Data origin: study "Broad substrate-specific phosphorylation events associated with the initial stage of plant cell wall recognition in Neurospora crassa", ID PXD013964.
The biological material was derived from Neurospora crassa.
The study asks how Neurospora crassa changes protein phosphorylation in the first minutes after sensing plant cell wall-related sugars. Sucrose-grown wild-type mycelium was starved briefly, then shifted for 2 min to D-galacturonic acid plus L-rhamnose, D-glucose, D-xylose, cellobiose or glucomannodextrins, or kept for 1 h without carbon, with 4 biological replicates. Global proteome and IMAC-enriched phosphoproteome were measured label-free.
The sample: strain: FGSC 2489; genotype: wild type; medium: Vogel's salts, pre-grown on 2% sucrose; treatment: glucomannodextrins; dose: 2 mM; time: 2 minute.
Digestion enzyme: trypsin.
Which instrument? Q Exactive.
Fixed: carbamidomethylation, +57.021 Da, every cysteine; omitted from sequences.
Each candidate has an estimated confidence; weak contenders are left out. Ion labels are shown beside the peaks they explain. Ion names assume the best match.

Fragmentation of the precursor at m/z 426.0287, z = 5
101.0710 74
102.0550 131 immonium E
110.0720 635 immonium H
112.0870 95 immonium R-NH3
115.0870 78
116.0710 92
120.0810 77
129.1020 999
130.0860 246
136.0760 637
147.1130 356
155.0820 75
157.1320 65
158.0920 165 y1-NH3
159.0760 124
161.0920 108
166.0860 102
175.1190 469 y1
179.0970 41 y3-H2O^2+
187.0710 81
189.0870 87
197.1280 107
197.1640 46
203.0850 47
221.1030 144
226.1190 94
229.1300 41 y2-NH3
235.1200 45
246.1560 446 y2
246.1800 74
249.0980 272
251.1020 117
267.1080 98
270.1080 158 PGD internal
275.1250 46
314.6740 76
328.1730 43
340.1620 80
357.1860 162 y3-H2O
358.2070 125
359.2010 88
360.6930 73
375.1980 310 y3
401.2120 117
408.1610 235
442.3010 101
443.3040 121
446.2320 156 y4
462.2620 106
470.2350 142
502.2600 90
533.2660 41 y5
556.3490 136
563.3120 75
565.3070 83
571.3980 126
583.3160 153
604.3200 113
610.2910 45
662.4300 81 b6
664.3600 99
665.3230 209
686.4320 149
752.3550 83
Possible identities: {"KLAIVHHPDKNPGDASAEAR": 0.90}
PTMs: none | Precursor error: +2.0 ppm | Intensity explained: 30% | Bond coverage: 6 of 19 | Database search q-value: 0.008 | Source protein: DNAJ domain-containing protein (NCU00170, Q7RXN8) | Location: 671-690 | Species: Neurospora crassa | Residues whose order the peaks leave open: K1-H6, H7-A15